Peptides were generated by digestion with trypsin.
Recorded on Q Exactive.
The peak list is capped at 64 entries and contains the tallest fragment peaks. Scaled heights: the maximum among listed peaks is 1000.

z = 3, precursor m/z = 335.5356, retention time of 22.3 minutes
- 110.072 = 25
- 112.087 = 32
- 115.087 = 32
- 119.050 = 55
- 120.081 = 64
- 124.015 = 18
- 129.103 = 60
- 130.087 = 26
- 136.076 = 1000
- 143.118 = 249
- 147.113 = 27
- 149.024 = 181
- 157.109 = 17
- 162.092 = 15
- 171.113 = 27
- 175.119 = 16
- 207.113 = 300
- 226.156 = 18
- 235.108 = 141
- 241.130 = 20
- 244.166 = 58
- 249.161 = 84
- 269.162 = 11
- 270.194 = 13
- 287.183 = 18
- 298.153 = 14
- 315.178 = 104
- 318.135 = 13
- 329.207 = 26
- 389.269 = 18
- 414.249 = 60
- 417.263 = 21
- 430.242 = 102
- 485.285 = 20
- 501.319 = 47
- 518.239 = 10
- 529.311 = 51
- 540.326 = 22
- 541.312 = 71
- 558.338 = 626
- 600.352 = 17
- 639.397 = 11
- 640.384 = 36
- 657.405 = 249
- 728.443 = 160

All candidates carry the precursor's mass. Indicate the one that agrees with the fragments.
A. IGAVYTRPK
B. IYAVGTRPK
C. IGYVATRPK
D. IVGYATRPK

Answer: B

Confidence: confident
Peaks accounted for:
112.087  imm. R-NH3
129.103  y1-H2O
130.087  y1-NH3
136.076  imm. Y
143.118  AV-CO internal
147.113  y1
171.113  AV internal
207.113  YA-CO internal
226.156  y2-H2O
235.108  YA internal
244.166  y2
249.161  a2
315.178  GTR internal
329.207  y6^2
414.249  VGTR internal
501.319  y4
540.326  y5-H2O
541.312  y5-NH3
558.338  y5
639.397  y6-H2O
640.384  y6-NH3
657.405  y6
728.443  y7